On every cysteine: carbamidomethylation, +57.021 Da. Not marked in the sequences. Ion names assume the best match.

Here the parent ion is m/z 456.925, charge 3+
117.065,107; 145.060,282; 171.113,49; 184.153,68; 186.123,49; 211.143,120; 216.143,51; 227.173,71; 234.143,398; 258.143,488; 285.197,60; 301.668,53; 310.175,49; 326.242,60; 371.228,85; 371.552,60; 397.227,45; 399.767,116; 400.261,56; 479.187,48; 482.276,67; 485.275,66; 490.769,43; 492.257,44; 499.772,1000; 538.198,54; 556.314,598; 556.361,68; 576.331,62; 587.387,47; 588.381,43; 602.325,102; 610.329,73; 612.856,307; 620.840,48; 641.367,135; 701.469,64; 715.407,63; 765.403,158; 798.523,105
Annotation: 117.065 a2, 145.060 b2, 171.113 internal GL, 211.143 internal LP, 227.173 internal LL, 234.143 y2, 258.143 b3, 301.668 y5^2+, 371.228 b4, 490.769 y8-H2O^2+, 499.772 y8^2+, 556.314 y9^2+, 602.325 y5, 612.856 y10^2+, 641.367 y11^2+, 715.407 y6, 765.403 internal PWLRPD
Likeliest peptide: SGLLPWLRPDSK
Assignment confidence: secure, 99%
Calculated monoisotopic mass: 1367.7561 Da | Explained intensity: 74% | Backbone bonds with an ion: 7 of 11 | Source protein: S-adenosylmethionine synthase isoform type-1 (MAT1A, Q00266) | Observed mass: 1367.753 Da | Residues whose order the peaks leave open: P5-W6, R8-D10, S11-K12

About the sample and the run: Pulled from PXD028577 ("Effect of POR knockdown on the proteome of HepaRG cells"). The sample was sourced from Homo sapiens. Sample conditions: strain: HepaRG; material: differentiated HepaRG cells; genotype: vector control. For digestion, trypsin was used. The instrument used was 6550 iFunnel Q-TOF LC/MS.